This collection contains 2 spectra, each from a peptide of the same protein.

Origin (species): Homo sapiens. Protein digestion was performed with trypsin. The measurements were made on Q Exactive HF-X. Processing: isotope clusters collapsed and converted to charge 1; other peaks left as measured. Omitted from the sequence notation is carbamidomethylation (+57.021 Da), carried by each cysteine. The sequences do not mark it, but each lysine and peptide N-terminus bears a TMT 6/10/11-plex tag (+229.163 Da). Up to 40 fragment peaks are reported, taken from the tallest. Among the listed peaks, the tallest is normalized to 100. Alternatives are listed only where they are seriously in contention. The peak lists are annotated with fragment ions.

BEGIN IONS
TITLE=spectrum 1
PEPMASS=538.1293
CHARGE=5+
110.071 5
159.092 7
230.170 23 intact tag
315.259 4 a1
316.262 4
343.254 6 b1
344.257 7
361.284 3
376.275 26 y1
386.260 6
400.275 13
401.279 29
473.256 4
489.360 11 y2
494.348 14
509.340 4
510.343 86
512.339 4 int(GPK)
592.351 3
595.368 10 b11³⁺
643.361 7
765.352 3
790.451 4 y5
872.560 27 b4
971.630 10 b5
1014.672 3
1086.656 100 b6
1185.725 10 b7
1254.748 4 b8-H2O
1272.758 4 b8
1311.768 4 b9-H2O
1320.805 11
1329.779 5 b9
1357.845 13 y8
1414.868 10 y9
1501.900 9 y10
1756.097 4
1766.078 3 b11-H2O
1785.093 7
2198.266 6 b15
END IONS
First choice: LKGDVDVSGPKLEGDIK - very strong, 99%

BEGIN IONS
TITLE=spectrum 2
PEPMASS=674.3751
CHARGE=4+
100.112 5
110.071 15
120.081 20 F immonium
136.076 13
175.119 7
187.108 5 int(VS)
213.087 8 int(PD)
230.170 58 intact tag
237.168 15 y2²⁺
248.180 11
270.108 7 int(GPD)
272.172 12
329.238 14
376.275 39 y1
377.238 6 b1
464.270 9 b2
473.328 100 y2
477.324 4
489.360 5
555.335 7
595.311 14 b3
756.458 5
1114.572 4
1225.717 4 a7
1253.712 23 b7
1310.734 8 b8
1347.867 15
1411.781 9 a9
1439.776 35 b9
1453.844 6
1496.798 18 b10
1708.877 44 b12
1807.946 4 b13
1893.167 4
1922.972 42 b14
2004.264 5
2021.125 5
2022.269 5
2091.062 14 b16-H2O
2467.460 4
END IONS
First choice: FSMPGFKGEGPDVDVSLPK - very strong, 99%

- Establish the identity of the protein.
  Neuroblast differentiation-associated protein AHNAK (AHNAK, Q09666).